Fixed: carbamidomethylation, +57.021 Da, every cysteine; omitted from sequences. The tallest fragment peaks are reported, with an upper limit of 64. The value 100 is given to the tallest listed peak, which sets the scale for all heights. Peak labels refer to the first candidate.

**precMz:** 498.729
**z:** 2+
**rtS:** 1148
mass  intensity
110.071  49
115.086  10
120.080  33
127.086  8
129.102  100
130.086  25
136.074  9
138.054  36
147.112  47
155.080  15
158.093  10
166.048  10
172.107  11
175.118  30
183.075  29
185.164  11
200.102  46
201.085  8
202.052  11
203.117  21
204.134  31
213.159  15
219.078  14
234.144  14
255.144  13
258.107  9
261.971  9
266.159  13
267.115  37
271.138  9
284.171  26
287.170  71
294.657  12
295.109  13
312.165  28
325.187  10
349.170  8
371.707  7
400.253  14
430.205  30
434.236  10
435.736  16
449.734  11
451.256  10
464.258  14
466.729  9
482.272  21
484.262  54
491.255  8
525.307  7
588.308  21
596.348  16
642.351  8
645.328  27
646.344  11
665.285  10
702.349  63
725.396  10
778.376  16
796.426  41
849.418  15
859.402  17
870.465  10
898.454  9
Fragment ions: 120.080 is imm F, 158.093 is y1-NH3, 175.118 is y1, 267.115 is a2, 294.657 is y6++, 295.109 is b2, 434.236 is y4, 466.729 is p-CH4SO++, 491.255 is y5, 588.308 is y6, 645.328 is y7, 702.349 is y8, 849.418 is y9
Ranked matches:
  M(+15.99)FGGPGTASR (confidence 0.90)
Modified residues: oxidation on M1
Matched intensity: 22%
Bonds covered: 7 of 9
Stretches of unproven order: T7-S9

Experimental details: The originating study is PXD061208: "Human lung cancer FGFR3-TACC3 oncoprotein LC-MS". Sample origin: Homo sapiens. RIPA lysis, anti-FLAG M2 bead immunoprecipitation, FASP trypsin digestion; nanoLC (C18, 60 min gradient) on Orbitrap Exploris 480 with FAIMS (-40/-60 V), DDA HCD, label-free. Sample conditions: strain: A549; material: cell lysate immunoprecipitate; genotype: FGFR3 overexpression; extract: anti-FLAG immunoprecipitation. Proteolysis was carried out with trypsin. Setup: Orbitrap Exploris 480, HCD.